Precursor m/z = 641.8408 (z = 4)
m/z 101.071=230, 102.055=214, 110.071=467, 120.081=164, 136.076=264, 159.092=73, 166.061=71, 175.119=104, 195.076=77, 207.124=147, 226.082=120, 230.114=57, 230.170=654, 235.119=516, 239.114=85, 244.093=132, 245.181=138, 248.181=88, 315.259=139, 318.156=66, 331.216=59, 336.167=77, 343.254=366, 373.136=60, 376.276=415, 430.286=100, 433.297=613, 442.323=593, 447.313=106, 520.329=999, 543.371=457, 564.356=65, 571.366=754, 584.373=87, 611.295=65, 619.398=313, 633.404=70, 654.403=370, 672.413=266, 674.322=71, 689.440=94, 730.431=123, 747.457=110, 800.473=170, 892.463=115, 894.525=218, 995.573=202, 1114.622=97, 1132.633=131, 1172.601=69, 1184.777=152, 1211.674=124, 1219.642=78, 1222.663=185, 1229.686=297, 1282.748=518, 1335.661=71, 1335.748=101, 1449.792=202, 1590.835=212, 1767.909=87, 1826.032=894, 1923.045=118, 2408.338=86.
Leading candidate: (+229.16)-IVETQNEEYPHTFQVSGK(+229.16)
Est. probability: 0.99
Alternatives: nothing close
Modified residues: a TMT 6/10/11-plex tag on the N-terminus and a TMT 6/10/11-plex tag on K18; Elemental formula: C109[13C]8H180N26[15N]2O36; Calculated monoisotopic mass: 2563.3324 Da; Protein match: FYVE, RhoGEF and PH domain-containing protein 4 (FGD4, Q96M96); Location: 478-495; Organism: Homo sapiens; Measured neutral mass: 2563.334 Da; Residues whose order the peaks leave open: N6-E8
Identified fragments:
m/z 101.071=230 Imm-Q, 102.055=214 Imm-E, 110.071=467 Imm-H, 120.081=164 Imm-F, 136.076=264 Imm-Y, 159.092=73 unknown, 166.061=71 unknown, 175.119=104 unknown, 195.076=77 unknown, 207.124=147 int. PH-CO, 226.082=120 int. NE-H2O, 230.114=57 int. TQ, 230.170=654 whole tag, 235.119=516 int. PH, 239.114=85 int. HT, 244.093=132 int. NE, 245.181=138 unknown, 248.181=88 unknown, 315.259=139 a1+, 318.156=66 int. PHT-H2O, 331.216=59 unknown, 336.167=77 int. PHT, 343.254=366 b1+, 373.136=60 int. NEE, 376.276=415 y1+, 430.286=100 unknown, 433.297=613 y2+, 442.323=593 b2+, 447.313=106 unknown, 520.329=999 y3+, 543.371=457 a3+, 564.356=65 unknown, 571.366=754 b3+, 584.373=87 unknown, 611.295=65 int. PHTFQ, 619.398=313 y4+, 633.404=70 unknown, 654.403=370 b4-H2O+, 672.413=266 b4+, 674.322=71 unknown, 689.440=94 unknown, 730.431=123 y5-NH3+, 747.457=110 y5+, 800.473=170 b5+, 892.463=115 unknown, 894.525=218 y6+, 995.573=202 y7+, 1114.622=97 y8-H2O+, 1132.633=131 y8+, 1172.601=69 b8+, 1184.777=152 unknown, 1211.674=124 y9-H2O+, 1219.642=78 unknown, 1222.663=185 unknown, 1229.686=297 y9+, 1282.748=518 unknown, 1335.661=71 b9+, 1335.748=101 unknown, 1449.792=202 unknown, 1590.835=212 unknown, 1767.909=87 unknown, 1826.032=894 unknown, 1923.045=118 unknown, 2408.338=86 unknown.

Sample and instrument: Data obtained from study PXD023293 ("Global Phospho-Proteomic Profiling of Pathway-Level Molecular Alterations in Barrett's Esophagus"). The sample was taken from Homo sapiens. The protease here was trypsin. Tandem mass spectra were obtained on Q Exactive HF-X. These are deconvoluted peaks, so an ion of higher charge, the precursor included, can appear at its 1+ m/z.